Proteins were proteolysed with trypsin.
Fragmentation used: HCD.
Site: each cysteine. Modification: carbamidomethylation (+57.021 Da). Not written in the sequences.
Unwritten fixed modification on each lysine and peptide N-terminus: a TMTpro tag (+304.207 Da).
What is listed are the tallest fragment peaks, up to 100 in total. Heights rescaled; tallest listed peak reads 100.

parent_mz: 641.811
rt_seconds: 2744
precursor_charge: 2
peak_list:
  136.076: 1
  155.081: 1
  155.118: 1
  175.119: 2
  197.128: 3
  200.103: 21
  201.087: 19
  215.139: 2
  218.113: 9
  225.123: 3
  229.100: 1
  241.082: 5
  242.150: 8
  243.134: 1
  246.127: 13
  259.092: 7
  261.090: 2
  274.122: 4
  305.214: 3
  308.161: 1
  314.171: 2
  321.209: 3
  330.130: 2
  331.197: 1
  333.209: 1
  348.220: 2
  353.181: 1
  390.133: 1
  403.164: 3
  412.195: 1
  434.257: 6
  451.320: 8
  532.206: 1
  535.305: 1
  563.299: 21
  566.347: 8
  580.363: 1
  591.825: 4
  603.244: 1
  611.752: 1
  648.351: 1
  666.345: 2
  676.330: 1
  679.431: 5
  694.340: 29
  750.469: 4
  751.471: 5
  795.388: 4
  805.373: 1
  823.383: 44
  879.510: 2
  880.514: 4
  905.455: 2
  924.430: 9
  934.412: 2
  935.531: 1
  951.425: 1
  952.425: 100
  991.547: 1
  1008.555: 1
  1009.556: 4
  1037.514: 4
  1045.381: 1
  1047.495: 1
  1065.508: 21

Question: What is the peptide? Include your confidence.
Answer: EEMEELQA, 0.99

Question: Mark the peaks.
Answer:
200.10 y2-H2O
201.09 y2-NH3
215.14 int(EL-CO)
218.11 y2
225.12 int(EL-H2O)
241.08 int(EE-H2O)
242.15 int(LQ)
243.13 int(EL)
259.09 int(EE)
261.09 int(EM)
305.21 intact tag
314.17 y3-NH3
331.20 y3
390.13 int(EME)
434.26 b1
535.31 a2
563.30 b2
666.35 a3
676.33 b3-H2O
694.34 b3
795.39 a4
805.37 b4-H2O
823.38 b4
924.43 a5
934.41 b5-H2O
952.43 b5
1037.51 a6
1047.50 b6-H2O
1065.51 b6

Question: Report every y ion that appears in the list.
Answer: y2 and y3.

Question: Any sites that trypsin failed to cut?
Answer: No missed cleavages.

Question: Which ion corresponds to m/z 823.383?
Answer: Assignment for m/z 823.383: b4, i.e. the first 4 residues (EEME), charge 1+.

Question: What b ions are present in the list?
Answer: b1, b2, b3, b4, b5 and b6.